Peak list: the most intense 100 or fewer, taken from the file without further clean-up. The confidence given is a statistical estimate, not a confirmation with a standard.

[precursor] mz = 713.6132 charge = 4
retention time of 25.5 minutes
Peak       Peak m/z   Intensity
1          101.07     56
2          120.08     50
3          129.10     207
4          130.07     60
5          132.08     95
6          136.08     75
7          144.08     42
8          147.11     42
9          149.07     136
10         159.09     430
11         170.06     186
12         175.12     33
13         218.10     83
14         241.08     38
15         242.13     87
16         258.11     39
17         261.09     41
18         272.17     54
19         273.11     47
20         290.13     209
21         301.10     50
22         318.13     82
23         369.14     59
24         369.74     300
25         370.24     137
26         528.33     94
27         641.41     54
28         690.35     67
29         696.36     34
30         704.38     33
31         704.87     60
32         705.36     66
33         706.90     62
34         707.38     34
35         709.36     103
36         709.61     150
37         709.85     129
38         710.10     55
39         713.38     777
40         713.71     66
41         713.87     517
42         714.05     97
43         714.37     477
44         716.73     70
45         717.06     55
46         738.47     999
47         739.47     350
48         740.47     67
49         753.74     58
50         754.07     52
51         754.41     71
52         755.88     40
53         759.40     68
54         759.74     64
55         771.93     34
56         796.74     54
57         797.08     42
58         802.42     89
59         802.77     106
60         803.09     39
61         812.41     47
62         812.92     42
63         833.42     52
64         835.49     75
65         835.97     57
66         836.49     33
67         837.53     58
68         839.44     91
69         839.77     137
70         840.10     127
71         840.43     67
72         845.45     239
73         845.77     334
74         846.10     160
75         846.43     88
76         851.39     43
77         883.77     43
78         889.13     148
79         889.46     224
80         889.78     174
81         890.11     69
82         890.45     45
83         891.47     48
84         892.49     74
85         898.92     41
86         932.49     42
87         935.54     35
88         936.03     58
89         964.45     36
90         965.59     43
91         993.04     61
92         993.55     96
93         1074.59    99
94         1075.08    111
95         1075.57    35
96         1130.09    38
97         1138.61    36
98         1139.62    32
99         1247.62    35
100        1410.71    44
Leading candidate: WMEEQYDSLKEGKFDQVPLQKPR - high
Mods: none
Cleavages seen: 16 of 22
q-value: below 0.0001
Species: Acididesulfobacillus acetoxydans
Precursor neutral mass: 2850.424 Da
Ion assignments:
* 738.47 = y6
* 159.09 = imm(W)
* 739.47 = y6 iso1
* 369.74 = y6 2+
* 845.45 = y21 3+
* 889.46 = y22 3+ iso1
* 290.13 = a2
* 889.78 = y22 3+ iso2
* 889.13 = y22 3+
* 370.24 = y6 2+ iso1
* 709.36 = precursor-NH3 4+
* 1074.59 = y18 2+
* 993.55 = y17 2+ iso1
* 528.33 = y4
* 802.42 = y20 3+
* 318.13 = b2
* 136.08 = imm(Y)
* 835.49 = y14 2+
* 716.73 = y18 3+
* 890.11 = y22 3+ iso3
* 759.40 = y19 3+
* 740.47 = y6 iso2
* 759.74 = y19 3+ iso1
* 706.90 = y12 2+
* 993.04 = y17 2+
* 837.53 = y7
* 101.07 = imm(Q)
* 717.06 = y18 3+ iso1
* 641.41 = y5
* 272.17 = y2
* 120.08 = imm(F)
* 965.59 = y8
* 261.09 = int(ME)
* 258.11 = int(EQ)
* 1130.09 = y19-NH3 2+
* 1138.61 = y19 2+
* 935.54 = y16 2+
* 175.12 = y1

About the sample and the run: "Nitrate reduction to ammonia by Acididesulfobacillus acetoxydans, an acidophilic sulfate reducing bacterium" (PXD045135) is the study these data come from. Organism of origin: Acididesulfobacillus acetoxydans. Digestion: trypsin. Instrument: Orbitrap Exploris 480 (fragmentation by HCD).